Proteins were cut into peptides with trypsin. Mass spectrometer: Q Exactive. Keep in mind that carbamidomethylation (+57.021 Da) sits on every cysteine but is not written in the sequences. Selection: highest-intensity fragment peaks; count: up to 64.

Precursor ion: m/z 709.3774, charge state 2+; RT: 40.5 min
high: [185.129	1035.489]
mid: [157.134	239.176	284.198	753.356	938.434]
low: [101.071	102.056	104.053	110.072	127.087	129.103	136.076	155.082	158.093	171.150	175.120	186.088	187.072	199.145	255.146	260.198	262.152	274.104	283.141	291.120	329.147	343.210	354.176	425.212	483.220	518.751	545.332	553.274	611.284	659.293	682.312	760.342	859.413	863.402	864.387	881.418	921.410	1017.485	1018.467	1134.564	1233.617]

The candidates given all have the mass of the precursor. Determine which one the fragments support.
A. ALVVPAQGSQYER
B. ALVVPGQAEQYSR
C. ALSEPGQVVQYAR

Best fit: B
b and y ions matched to peaks: 8 for A, 13 for B and 3 for C.

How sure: near certain
Marked peaks:
y9 1035.489
b2 185.129
b3 284.198
a2 157.134
y8 938.434
y6 753.356
y9-NH3 1018.467
int PGQ 283.141
y1 175.120
y4 553.274
y10 1134.564
int VV-CO 171.150
y7 881.418
immonium Q 101.071
int PG 155.082
y11 1233.617
int PGQA 354.176
y5 682.312
immonium E 102.056
y3 425.212
int PGQAE 483.220
y9-H2O 1017.485
y7-H2O 863.402
y8-NH3 921.410
int PGQAEQ 611.284
immonium Y 136.076
int QAE 329.147
y7-NH3 864.387
y2 262.152
int GQ 186.088
y1-NH3 158.093
int PG-CO 127.087
int VV 199.145